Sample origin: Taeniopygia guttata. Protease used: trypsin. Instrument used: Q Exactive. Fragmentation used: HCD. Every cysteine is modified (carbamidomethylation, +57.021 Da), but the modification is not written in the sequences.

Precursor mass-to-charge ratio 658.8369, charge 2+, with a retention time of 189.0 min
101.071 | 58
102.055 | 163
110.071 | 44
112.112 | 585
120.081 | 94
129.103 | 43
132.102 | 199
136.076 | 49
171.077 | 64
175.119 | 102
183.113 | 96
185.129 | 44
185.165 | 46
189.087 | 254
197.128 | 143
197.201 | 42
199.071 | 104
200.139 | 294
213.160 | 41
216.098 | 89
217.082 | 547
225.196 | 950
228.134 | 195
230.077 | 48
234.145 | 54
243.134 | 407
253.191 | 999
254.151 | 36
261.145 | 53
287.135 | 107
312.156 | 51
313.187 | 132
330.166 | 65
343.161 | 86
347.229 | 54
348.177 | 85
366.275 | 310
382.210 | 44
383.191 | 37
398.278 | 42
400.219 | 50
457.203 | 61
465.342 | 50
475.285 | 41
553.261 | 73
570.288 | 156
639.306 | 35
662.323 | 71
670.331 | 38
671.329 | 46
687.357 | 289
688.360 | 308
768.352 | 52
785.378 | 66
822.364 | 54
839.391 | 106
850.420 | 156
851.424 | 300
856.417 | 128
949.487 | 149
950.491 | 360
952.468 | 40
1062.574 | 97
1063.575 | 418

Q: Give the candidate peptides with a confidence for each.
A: NLDNLSQALSEL [99%]

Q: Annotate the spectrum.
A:
mz,ion
132.102,y1 +L
261.145,y2 +E
348.177,y3 +S
228.134,b2 +NL
343.161,b3 +D
457.203,b4 +N
570.288,b5 +L
785.378,b7 +SQ
856.417,b8 +A
243.134,y2-H2O
330.166,y3-H2O
553.261,b5-NH3
639.306,b6-H2O
768.352,b7-NH3
839.391,b8-NH3
952.468,b9-NH3
200.139,a2
287.135,internal SQA
313.187,internal QAL
400.219,internal LSQA
101.071,Q immonium
102.055,E immonium

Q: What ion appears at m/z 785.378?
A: You are looking at b7 at m/z 785.378, which corresponds to the first 7 residues (NLDNLSQ), charge 1+.

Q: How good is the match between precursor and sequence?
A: Using the theoretical m/z of 658.8383, one obtains an error of -2.1 ppm.

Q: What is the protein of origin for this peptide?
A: Hemoglobin alpha, subunit D (HBAD, A0A674HCY7), residues 72 to 83.